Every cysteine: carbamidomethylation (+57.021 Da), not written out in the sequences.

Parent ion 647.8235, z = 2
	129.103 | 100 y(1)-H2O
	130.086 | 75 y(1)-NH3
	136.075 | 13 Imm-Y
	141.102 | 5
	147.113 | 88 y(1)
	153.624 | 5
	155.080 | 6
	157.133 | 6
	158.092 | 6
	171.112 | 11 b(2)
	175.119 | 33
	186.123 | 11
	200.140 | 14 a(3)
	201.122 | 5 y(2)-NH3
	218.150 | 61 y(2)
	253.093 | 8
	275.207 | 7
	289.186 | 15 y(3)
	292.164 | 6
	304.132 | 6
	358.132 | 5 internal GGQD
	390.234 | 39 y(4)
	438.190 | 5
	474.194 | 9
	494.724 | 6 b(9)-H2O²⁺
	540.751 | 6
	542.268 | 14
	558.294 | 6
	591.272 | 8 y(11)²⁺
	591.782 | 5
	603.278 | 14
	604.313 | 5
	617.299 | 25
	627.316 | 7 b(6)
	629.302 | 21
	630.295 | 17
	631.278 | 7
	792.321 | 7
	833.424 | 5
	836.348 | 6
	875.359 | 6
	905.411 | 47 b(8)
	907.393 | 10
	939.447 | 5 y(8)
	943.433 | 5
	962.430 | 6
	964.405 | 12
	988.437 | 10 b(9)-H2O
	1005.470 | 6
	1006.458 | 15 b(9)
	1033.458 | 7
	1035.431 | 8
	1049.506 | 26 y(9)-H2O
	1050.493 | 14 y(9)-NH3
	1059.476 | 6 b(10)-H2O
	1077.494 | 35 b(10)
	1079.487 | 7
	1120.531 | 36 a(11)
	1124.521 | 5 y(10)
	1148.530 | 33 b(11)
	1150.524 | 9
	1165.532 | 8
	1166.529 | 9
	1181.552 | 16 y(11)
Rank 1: IGGQDRYDTAAK
Conf.: 99%
Modified residues: none
Formula: C54H87N17O20
Monoisotopic mass: 1293.6313 Da
Mass error: +0.9 ppm
Share of listed intensity explained: 67%
Backbone bonds with an ion: 8 of 11
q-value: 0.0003

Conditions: Proteins were subjected to digestion with trypsin. Mass spectrometer: Q Exactive. Fragmentation method: HCD.